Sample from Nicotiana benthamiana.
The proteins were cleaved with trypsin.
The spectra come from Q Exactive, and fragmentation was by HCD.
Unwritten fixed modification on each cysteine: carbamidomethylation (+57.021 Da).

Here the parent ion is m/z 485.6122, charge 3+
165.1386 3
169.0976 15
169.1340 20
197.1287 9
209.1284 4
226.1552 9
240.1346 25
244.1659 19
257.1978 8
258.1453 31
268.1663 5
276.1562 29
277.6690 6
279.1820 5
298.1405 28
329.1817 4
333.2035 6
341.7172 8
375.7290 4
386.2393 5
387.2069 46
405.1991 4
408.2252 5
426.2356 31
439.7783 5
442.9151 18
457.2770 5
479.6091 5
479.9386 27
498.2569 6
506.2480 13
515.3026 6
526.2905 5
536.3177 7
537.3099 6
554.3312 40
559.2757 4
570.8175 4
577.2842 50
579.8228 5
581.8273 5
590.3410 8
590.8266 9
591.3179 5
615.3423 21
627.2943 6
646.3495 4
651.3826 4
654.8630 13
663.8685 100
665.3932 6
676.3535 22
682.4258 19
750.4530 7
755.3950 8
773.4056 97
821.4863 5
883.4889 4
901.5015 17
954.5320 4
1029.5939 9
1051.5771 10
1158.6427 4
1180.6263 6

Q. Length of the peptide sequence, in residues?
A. 13 residues in total.

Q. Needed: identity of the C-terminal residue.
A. Lysine (K).

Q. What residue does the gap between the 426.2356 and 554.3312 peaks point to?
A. The step is 128.0956; lysine (K) has residue mass 128.0950 and matches it.

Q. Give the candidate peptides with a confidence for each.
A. {"KPAEKKPVATEEK": "confident, 99%"}

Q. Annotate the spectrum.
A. 169.10: internal-PA; 169.13: internal-PV-CO; 197.13: internal-PV; 209.13: b2-NH3; 226.16: b2; 257.20: internal-KK; 258.15: y2-H2O; 268.17: internal-PVA; 276.16: y2; 277.67: b5^2; 279.18: b3-H2O; 298.14: internal-PAE; 329.18: internal-AEK; 333.20: b6-NH3^2; 341.72: b6^2; 386.24: internal-EKK; 387.21: y7^2; 405.20: y3; 408.23: b4-H2O; 426.24: b4; 439.78: b8^2; 442.92: y12^3; 457.28: internal-AEKK; 479.61: parent-H2O^3; 479.94: parent-NH3^3; 498.26: internal-PVATE; 506.25: y4; 515.30: y9^2; 536.32: b5-H2O; 537.31: b5-NH3; 554.33: b5; 559.28: y5-H2O; 570.82: y10-H2O^2; 577.28: y5; 579.82: y10^2; 581.83: b11-NH3^2; 590.34: b11^2; 615.34: y11^2; 646.35: b12-NH3^2; 651.38: internal-PAEKKP; 654.86: b12^2; 663.87: y12^2; 665.39: b6-NH3; 676.35: y6; 682.43: b6; 755.40: y7-H2O; 773.41: y7; 883.49: y8-H2O; 901.50: y8; 1029.59: y9; 1158.64: y10